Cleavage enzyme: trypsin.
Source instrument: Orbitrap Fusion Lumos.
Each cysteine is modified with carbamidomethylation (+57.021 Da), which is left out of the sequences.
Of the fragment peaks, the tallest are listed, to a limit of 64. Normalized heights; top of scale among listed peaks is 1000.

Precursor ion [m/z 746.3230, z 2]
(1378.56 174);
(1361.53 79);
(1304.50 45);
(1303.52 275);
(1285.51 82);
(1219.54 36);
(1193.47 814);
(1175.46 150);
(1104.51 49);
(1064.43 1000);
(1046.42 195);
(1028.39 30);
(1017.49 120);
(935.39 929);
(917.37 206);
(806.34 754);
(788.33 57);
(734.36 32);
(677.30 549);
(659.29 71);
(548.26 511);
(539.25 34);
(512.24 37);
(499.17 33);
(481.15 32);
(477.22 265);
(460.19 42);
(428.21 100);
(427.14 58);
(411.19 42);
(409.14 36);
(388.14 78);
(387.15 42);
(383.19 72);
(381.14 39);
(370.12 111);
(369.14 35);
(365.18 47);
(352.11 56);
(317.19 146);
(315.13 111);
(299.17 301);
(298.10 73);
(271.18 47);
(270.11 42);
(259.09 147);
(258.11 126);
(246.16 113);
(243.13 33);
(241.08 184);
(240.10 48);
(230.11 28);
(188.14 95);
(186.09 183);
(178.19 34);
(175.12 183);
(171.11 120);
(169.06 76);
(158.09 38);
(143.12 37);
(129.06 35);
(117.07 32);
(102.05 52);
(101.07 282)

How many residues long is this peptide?
The peptide is 13 residues long.

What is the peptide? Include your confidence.
LGQEEEEEACAAR (prob. 0.99)

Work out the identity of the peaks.
y9: 1064.43
y8: 935.39
y10: 1193.47
y7: 806.34
y6: 677.30
y5: 548.26
b3: 299.17
imm Q: 101.07
y11-H2O: 1303.52
y4: 477.22
y8-H2O: 917.37
y9-H2O: 1046.42
int. EE-H2O: 241.08
int. GQ: 186.09
y1: 175.12
y12: 1378.56
int. EE: 259.09
y3: 317.19
int. QE: 258.11
b2: 171.11
y2: 246.16
int. GQE: 315.13
int. EEE-H2O: 370.12
b4: 428.21
y12-NH3: 1361.53
int. EEE: 388.14
y6-H2O: 659.29
y7-H2O: 788.33
imm E: 102.05
int. QE-H2O: 240.10
a3: 271.18
y11-NH3: 1304.50
int. QEE: 387.15
b4-NH3: 411.19
y4-NH3: 460.19
y1-NH3: 158.09
a2: 143.12
int. QEE-H2O: 369.14
b5-H2O: 539.25
int. QE-CO: 230.11

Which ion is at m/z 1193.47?
The annotation at m/z 1193.47 is y10, which stands for the last 10 residues (EEEEEACAAR), charge 1+.

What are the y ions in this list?
y1, y2, y3, y4, y5, y6, y7, y8, y9, y10 and y12.